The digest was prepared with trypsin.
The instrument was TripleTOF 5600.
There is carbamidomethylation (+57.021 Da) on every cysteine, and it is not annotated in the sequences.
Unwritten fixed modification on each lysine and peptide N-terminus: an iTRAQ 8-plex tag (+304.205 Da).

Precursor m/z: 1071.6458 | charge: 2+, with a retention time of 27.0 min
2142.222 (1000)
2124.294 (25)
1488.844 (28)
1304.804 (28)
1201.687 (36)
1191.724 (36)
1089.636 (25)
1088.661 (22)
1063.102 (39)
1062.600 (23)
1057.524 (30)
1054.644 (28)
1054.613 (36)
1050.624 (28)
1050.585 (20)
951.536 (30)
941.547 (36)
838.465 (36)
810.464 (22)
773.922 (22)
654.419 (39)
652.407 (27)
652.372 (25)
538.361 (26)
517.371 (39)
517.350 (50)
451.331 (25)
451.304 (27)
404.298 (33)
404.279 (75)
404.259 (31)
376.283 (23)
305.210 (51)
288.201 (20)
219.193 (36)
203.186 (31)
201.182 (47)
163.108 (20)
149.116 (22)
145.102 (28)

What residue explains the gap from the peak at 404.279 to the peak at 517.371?
Observed 113.092, residue mass 113.084, matched to leucine or isoleucine (L/I).

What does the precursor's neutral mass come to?
It is 2141.277 Da, since (m/z − 1.00728) × 2 gives that value.

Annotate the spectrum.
{"305.21": "cleaved tag", "376.28": "a1+", "404.28": "b1+", "517.37": "b2+", "654.42": "b3+", "810.46": "b5-H2O+", "838.47": "y4+", "1054.64": "b7+", "1063.10": "prec-NH3++", "1191.72": "b8+", "1201.69": "y7+", "1304.80": "b9+", "1488.84": "y10+"}

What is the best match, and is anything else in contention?
- VIHSSLIHLWNSK (confidence 0.99)

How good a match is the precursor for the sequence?
Theoretical m/z = 1071.6358, thus error = +9.3 ppm.

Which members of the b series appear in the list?
b1, b2, b3, b7, b8 and b9.

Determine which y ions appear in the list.
y4, y7 and y10.